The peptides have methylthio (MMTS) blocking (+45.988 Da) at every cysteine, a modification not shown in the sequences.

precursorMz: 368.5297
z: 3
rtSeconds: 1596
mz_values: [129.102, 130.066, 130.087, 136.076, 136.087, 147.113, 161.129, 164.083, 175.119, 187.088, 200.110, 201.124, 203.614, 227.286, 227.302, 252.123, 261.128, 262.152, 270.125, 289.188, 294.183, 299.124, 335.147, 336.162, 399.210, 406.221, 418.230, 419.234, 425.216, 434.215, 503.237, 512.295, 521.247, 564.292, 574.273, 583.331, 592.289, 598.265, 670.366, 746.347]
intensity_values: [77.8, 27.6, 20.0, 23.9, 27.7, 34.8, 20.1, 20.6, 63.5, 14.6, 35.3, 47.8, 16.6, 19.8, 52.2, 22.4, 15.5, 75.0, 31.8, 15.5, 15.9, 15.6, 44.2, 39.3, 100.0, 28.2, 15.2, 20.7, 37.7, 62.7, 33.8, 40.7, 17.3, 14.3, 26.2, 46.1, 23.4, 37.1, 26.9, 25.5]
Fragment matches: 136.087 a1+; 164.083 b1+; 175.119 y1+; 200.110 y3++; 252.123 b5-H2O++; 261.128 b5++; 262.152 y2+; 335.147 b3+; 399.210 y3+; 406.221 a4+; 434.215 b4+; 503.237 b5-H2O+; 512.295 y4+; 521.247 b5+; 564.292 a6+; 574.273 b6-H2O+; 583.331 y5+; 592.289 b6+; 670.366 y6+
Sequence: [+26.0157]-HGNVSALHSR
Match confidence: 0.85
Monoisotopic mass: 1102.5632 Da
Precursor mass error: +3.7 ppm
Intensity explained: 54%
Precursor neutral mass: 1102.567 Da

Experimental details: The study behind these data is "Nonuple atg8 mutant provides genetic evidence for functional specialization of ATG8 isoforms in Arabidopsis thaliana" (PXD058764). The sample analysed here came from Arabidopsis thaliana. Sample details: strain: Col-0; material: seedlings, 7-day-old; extract: streptavidin pull-down of biotinylated proteins, on-bead trypsin digest. Peptides were generated by digestion with trypsin. Fragmentation was carried out by HCD, with Orbitrap Exploris 480 as the instrument.